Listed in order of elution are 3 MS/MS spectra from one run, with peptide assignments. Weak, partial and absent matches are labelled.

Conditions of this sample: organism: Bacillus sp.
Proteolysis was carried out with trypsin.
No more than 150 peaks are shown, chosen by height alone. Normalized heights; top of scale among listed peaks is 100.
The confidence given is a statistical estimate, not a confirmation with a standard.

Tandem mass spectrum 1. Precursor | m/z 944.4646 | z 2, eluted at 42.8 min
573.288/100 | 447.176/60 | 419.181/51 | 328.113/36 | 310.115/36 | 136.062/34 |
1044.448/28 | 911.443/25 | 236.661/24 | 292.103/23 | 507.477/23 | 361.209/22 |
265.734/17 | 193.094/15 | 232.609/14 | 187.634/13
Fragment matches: 292.103 = b3-H2O, 310.115 = b3, 328.113 = internal PDD, 361.209 = y3, 419.181 = a4, 447.176 = b4, 573.288 = y5
Match: DGHHVELAANIGTPDDVK
How sure: possible

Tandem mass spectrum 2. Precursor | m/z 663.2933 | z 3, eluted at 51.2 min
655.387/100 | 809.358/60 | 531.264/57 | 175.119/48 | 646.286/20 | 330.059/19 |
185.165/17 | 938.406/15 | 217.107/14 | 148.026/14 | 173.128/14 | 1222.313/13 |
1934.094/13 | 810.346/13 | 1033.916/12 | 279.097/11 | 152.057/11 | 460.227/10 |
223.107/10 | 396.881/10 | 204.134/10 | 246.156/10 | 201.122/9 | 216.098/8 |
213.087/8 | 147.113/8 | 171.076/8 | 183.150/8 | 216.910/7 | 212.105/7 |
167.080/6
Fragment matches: 175.119 = y1, 460.227 = y4, 531.264 = y5, 646.286 = y6, 809.358 = y7, 938.406 = y8
Match: NGGDILTESYEYDANGNR
How sure: probable
Monoisotopic mass: 1986.8555 Da
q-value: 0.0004

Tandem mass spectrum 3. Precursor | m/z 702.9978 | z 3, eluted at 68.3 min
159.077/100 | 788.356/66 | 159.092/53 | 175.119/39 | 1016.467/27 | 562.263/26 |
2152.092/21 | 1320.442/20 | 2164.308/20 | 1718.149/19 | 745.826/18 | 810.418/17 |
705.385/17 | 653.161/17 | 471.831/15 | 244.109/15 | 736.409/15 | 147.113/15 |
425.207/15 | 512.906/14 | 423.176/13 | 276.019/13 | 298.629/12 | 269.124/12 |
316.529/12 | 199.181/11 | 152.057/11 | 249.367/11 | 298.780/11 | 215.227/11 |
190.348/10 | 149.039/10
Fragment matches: 147.113 = y1, 159.077 = b2, 159.092 = Imm-W, 244.109 = internal GW, 269.124 = b4-H2O, 425.207 = y3, 562.263 = y4, 788.356 = y6, 1016.467 = y8
Match: TGAGSDFLGWVDLPEHYDK
How sure: probable
Monoisotopic mass: 2105.9694 Da
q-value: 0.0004